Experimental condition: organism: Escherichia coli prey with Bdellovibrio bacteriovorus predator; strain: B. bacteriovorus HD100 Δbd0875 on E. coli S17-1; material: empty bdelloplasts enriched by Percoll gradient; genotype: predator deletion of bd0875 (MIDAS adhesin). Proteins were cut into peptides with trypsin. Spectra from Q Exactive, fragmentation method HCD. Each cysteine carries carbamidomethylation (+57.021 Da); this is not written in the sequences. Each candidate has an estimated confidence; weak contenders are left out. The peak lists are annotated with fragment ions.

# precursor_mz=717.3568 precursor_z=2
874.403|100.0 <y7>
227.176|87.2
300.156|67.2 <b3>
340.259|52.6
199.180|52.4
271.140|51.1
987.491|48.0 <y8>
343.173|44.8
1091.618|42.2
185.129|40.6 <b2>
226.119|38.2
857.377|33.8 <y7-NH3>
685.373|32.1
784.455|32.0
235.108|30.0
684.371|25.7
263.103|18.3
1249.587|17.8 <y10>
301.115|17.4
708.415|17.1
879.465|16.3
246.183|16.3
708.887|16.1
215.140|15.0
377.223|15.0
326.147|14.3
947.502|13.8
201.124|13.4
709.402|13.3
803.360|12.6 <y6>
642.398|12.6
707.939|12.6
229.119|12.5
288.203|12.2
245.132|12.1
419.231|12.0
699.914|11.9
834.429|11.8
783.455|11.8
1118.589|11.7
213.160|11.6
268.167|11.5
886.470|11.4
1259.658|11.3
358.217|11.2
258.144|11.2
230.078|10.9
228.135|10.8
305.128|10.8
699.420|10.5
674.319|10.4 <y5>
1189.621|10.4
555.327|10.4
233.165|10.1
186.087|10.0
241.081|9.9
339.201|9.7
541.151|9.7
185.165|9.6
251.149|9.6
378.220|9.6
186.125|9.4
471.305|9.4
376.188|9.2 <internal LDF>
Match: ALDFIAERENQQ
Confidence: very strong
Formula: C61H96N18O22 | Theoretical neutral mass: 1432.6947 Da | Matched intensity: 25% | Bonds covered: 6 of 11 | Precursor neutral mass: 1432.699 Da